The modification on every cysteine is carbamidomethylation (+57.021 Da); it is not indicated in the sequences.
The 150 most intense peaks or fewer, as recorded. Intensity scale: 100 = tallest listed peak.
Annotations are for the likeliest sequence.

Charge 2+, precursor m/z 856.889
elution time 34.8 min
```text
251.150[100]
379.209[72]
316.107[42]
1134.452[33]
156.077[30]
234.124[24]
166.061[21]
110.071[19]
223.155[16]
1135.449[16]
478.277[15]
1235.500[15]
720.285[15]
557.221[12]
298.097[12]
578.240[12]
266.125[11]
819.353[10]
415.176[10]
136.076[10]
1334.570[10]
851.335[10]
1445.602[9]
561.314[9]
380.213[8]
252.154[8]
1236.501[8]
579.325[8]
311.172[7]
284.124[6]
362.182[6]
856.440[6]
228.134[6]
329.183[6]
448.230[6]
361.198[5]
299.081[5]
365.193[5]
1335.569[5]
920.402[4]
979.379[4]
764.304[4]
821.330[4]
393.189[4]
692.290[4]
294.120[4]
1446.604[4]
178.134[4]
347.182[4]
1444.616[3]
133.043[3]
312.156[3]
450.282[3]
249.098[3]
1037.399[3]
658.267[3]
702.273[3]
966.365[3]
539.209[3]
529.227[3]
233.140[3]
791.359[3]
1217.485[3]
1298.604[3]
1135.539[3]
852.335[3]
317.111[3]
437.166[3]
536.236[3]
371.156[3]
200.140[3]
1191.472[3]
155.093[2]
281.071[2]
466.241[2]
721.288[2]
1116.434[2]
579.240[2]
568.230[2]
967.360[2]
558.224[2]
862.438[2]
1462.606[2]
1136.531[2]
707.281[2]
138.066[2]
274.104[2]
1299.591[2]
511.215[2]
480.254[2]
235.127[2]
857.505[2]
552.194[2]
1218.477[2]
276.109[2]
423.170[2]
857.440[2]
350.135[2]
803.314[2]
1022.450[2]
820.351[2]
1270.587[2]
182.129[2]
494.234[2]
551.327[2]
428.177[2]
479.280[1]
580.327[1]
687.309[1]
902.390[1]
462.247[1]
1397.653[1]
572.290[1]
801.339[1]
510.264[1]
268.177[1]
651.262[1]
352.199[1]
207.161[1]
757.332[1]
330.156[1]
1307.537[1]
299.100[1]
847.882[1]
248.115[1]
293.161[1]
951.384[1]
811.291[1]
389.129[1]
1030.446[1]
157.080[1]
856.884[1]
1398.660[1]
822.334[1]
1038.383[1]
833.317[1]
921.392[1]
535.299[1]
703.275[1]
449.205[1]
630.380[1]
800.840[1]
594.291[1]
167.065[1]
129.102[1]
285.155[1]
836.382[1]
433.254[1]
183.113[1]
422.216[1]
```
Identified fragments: 156.077 is y1+ +H; 316.107 is y2+ +C; 415.176 is y3+ +V; 578.240 is y4+ +Y; 707.281 is y5+ +E; 764.304 is y6+ +G; 851.335 is y7+ +S; 966.365 is y8+ +D; 1037.399 is y9+ +A; 1134.452 is y10+ +P; 1235.500 is y11+ +T; 1334.570 is y12+ +V; 251.150 is b2+ +LH; 379.209 is b3+ +Q; 478.277 is b4+ +V; 579.325 is b5+ +T; 862.438 is b8+ +PAD; 1135.539 is b11+ +SGE; 1298.604 is b12+ +Y; 138.066 is y1-H2O+; 298.097 is y2-H2O+; 833.317 is y7-H2O+; 1116.434 is y10-H2O+; 1217.485 is y11-H2O+; 1444.616 is y13-H2O+; 1445.602 is y13-NH3+; 233.140 is b2-H2O+; 361.198 is b3-H2O+; 362.182 is b3-NH3+; 561.314 is b5-H2O+; 223.155 is a2+; 450.282 is a4+; 551.327 is a5+; 847.882 is prec-H2O++; 856.884 is prec++; 200.140 is int QV-CO; 228.134 is int QV; 266.125 is int HQ; 274.104 is int ADS; 284.124 is int PAD; 311.172 is int QVT-H2O; 329.183 is int QVT; 350.135 is int GEY; 365.193 is int HQV; 371.156 is int PADS; 389.129 is int DSGE; 423.170 is int YVC; 428.177 is int PADSG; 437.166 is int SGEY; 449.205 is int GEYV; 466.241 is int HQVT; 557.221 is int PADSGE; 110.071 is Imm-H; 133.043 is Imm-C(cam); 136.076 is Imm-Y; 157.080 is y1+ isotope; 252.154 is b2+ isotope; 299.100 is y2-H2O+ isotope; 317.111 is y2+ isotope; 380.213 is b3+ isotope; 479.280 is b4+ isotope; 558.224 is int PADSGE isotope; 579.240 is y4+ isotope; 580.327 is b5+ isotope; 852.335 is y7+ isotope; 967.360 is y8+ isotope; 1135.449 is y10+ isotope; 1236.501 is y11+ isotope; 1335.569 is y12+ isotope; 1446.604 is y13-NH3+ isotope
Candidates: {"LHQVTPADSGEYVCH": "firm"}
Mods: only the fixed ones
Theoretical neutral mass: 1711.7624 Da
Matched intensity: 73%
Bonds covered: 13 of 14
From protein: Basement membrane-specific heparan sulfate proteoglycan core protein (HSPG2, P98160)
Position in protein: 2205-2219
Protein's organism: Homo sapiens
Measured neutral mass: 1711.763 Da

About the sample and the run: The biological source of the sample is Homo sapiens. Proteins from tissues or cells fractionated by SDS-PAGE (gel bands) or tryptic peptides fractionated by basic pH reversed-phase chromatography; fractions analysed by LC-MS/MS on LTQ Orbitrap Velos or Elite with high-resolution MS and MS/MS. The sample: clinical group: histologically normal; time: adult; material: urinary bladder; extract: basic reversed-phase peptide fractionation; method: basic reversed-phase fractionation, LTQ Orbitrap Elite; fraction: 03. The fragments were produced by HCD.